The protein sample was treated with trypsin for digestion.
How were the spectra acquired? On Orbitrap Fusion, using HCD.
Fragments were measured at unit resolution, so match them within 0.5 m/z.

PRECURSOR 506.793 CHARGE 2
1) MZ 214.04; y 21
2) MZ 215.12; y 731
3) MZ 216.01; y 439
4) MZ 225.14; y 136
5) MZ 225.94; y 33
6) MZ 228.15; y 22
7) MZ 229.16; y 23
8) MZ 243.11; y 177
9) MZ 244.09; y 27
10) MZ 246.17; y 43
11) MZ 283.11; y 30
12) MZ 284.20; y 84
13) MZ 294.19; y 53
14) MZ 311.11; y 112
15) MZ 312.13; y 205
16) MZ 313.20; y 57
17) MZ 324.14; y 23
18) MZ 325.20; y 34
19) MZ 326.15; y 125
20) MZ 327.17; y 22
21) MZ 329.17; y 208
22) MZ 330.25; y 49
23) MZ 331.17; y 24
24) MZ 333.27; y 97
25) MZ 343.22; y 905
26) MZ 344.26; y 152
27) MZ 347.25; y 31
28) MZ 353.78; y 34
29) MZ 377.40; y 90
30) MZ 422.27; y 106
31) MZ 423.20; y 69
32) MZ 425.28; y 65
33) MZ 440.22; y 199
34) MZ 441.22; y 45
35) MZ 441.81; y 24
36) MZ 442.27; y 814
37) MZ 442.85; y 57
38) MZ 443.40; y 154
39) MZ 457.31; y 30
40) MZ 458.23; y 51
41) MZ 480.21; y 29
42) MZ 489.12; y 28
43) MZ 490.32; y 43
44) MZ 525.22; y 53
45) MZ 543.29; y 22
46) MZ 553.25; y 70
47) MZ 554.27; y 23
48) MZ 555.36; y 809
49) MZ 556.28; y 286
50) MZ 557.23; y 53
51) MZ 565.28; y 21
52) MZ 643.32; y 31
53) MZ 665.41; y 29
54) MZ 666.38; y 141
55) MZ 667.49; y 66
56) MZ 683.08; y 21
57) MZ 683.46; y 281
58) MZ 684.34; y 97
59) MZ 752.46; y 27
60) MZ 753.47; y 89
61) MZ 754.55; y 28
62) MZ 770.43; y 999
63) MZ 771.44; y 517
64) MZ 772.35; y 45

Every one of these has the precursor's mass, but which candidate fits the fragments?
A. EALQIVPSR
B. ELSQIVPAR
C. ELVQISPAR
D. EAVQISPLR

It is B, ELSQIVPAR.

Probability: 99%
Identified fragments: 215.12 is a2, 225.14 is b2-H2O, 228.15 is y2-H2O, 229.16 is y2-NH3, 243.11 is b2, 246.17 is y2, 312.13 is b3-H2O, 325.20 is y3-H2O, 326.15 is y3-NH3, 343.22 is y3, 425.28 is y4-NH3, 440.22 is b4-H2O, 442.27 is y4, 458.23 is b4, 543.29 is a5, 553.25 is b5-H2O, 555.36 is y5, 556.28 is y5 M+1, 665.41 is y6-H2O, 666.38 is y6-NH3, 667.49 is y6-NH3 M+1, 683.46 is y6, 684.34 is y6 M+1, 752.46 is y7-H2O, 753.47 is y7-NH3, 754.55 is y7-NH3 M+1, 770.43 is y7, 771.44 is y7 M+1